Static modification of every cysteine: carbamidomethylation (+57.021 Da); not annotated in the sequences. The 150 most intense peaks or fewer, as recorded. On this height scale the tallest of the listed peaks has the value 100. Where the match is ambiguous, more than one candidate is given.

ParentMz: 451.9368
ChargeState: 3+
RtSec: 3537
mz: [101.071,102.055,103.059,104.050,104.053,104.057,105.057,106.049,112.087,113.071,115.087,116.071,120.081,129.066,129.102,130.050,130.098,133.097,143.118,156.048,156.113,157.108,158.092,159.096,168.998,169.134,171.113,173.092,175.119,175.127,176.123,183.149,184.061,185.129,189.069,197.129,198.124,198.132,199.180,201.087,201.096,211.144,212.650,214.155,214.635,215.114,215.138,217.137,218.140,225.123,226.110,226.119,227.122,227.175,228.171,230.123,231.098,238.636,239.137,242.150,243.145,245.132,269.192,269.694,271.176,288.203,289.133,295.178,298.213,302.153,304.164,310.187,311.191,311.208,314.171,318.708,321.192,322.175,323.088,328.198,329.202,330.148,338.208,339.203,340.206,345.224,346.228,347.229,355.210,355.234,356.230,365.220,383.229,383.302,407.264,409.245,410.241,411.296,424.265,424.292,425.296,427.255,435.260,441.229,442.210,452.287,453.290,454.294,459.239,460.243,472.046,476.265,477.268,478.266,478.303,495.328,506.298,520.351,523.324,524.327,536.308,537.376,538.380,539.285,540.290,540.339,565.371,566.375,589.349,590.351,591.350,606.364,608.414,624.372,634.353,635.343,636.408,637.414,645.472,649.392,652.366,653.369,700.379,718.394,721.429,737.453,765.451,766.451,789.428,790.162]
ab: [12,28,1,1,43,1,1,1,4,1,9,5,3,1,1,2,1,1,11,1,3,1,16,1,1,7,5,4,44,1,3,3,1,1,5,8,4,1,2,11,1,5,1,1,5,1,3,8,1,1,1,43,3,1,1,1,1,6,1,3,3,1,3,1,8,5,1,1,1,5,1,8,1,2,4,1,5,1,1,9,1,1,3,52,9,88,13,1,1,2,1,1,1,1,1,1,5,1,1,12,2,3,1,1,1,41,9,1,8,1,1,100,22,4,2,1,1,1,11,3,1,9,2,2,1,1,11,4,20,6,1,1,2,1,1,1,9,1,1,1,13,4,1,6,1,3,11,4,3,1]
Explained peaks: 175.119 = y1 +R; 288.203 = y2 +L; 345.224 = y3 +G; 476.265 = y4 +M; 238.636 = y4++; 589.349 = y5 +I; 295.178 = y5++; 718.394 = y6 +E; 789.428 = y7 +A; 211.144 = b2 +IP; 339.203 = b3 +Q; 565.371 = b5 +LI; 636.408 = b6 +A; 765.451 = b7 +E; 157.108 = y1-H2O; 158.092 = y1-NH3; 271.176 = y2-NH3; 328.198 = y3-NH3; 459.239 = y4-NH3; 230.123 = y4-NH3++; 700.379 = y6-H2O; 321.192 = b3-H2O; 322.175 = b3-NH3; 435.260 = b4-NH3; 183.149 = a2; 311.208 = a3; 537.376 = a5; 608.414 = a6; 737.453 = a7; 143.118 = int. GL-CO; 171.113 = int. GL; 173.092 = int. AE-CO; 185.129 = int. IA; 189.069 = int. MG; 198.124 = int. PQ-CO; 199.180 = int. LI-CO; 201.087 = int. AE; 214.155 = int. QL-CO; 217.137 = int. IM-CO; 226.119 = int. PQ; 227.175 = int. LI; 242.150 = int. QL; 245.132 = int. IM; 298.213 = int. LIA; 302.153 = int. IMG; 314.171 = int. IAE; 355.234 = int. QLI; 427.255 = int. LIAE; 452.287 = int. PQLI; 523.324 = int. PQLIA; 652.366 = int. PQLIAE; 101.071 = Imm-Q; 102.055 = Imm-E; 104.053 = Imm-M; 112.087 = Imm-R-NH3; 103.059 = Imm-E iso1; 105.057 = Imm-M iso1; 159.096 = y1-NH3 iso1; 176.123 = y1 iso1; 218.140 = int. IM-CO iso1; 227.122 = int. PQ iso1; 239.137 = y4++ iso1; 329.202 = y3-NH3 iso1; 340.206 = b3 iso1; 346.228 = y3 iso1; 347.229 = y3 iso2; 453.290 = int. PQLI iso1; 454.294 = int. PQLI iso2; 460.243 = y4-NH3 iso1; 477.268 = y4 iso1; 524.327 = int. PQLIA iso1; 538.380 = a5 iso1; 566.375 = b5 iso1; 590.351 = y5 iso1; 591.350 = y5 iso2; 637.414 = b6 iso1; 653.369 = int. PQLIAE iso1; 766.451 = b7 iso1
Possible peptides: {"IPQLIAEIMGLR": "99%"}
Chemical formula: C61H108N16O16S | Backbone bonds with an ion: 9 of 11 | Neutral mass: 1352.789 Da

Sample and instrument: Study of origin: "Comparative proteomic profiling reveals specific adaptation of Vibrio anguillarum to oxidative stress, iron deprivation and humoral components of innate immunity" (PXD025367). The study examines how the fish pathogen Vibrio anguillarum adapts its proteome to conditions mimicking vibriosis: growth phase, oxidative stress, iron limitation and exposure to salmon serum (complement). Cell pellets and secretomes were profiled by label-free proteomics. The proteins were cleaved with trypsin. The fragmentation method was HCD, and the measurements were made on Q Exactive.